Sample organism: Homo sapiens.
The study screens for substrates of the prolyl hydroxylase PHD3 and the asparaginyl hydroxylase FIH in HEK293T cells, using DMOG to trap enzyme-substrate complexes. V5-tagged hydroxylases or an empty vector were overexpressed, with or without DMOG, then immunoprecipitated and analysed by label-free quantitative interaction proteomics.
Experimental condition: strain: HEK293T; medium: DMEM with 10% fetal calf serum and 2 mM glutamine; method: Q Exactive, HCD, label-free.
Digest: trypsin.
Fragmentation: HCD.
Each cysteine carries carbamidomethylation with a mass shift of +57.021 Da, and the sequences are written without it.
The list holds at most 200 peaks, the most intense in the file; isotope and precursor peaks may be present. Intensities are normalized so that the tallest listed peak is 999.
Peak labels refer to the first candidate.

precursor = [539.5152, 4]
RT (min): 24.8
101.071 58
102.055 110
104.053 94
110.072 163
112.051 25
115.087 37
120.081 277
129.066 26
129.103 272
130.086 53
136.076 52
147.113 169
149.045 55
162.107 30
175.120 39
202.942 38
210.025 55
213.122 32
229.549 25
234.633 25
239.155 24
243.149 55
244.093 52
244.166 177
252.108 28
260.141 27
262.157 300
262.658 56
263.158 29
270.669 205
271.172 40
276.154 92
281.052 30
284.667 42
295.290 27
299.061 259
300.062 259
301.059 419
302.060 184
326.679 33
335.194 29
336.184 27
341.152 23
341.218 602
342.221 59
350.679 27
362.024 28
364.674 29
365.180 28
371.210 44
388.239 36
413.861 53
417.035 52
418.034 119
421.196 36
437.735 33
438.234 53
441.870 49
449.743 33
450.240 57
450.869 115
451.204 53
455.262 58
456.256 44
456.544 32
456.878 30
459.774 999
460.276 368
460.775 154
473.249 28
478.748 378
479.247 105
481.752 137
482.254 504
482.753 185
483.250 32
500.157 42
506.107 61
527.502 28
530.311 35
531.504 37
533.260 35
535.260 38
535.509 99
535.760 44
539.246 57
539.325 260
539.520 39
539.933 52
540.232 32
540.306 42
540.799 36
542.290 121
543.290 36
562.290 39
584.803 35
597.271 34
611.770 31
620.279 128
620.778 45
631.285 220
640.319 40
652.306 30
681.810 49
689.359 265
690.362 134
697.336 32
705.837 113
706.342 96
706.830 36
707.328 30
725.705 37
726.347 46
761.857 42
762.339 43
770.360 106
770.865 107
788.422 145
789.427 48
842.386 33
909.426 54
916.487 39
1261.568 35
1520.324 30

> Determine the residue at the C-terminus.
K, lysine.

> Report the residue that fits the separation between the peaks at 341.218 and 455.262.
Between the peaks lies a gap of 114.044, matching asparagine (N), for which the residue mass is 114.043.

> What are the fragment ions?
147.113 (y1); 244.166 (y2); 341.218 (y3); 455.262 (y4); 542.290 (y5); 689.359 (y6); 788.422 (y7); 916.487 (y8); 705.837 (y12²⁺); 770.360 (y13²⁺); 129.103 (b2²⁺); 388.239 (b3); 130.086 (b3³⁺); 243.149 (b4²⁺); 620.279 (b10²⁺); 413.861 (b10³⁺); 456.544 (b11³⁺); 438.234 (y4-NH3); 336.184 (y6-H2O²⁺); 449.743 (y8-H2O²⁺); 450.240 (y8-NH3²⁺); 640.319 (y11-NH3²⁺); 697.336 (y12-NH3²⁺); 761.857 (y13-NH3²⁺); 371.210 (b3-NH3); 234.633 (b4-NH3²⁺); 364.674 (b6-NH3²⁺); 842.386 (b7-NH3); 611.770 (b10-NH3²⁺); 535.260 (p-NH3⁴⁺); 539.520 (p⁴⁺); 101.071 (imm(Q)); 102.055 (imm(E)); 104.053 (imm(M)); 110.072 (imm(H)); 120.081 (imm(F)); 342.221 (y3 M+1); 456.878 (b11³⁺ M+1); 543.290 (y5 M+1); 620.778 (b10²⁺ M+1); 690.362 (y6 M+1); 706.342 (y12²⁺ M+1); 770.865 (y13²⁺ M+1); 789.427 (y7 M+1)

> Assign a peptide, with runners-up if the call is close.
  KKMPMENENHQVFSNPPK [firm, 99%]

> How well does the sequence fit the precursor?
Calculation gives m/z 539.5160, hence an error of -1.5 ppm.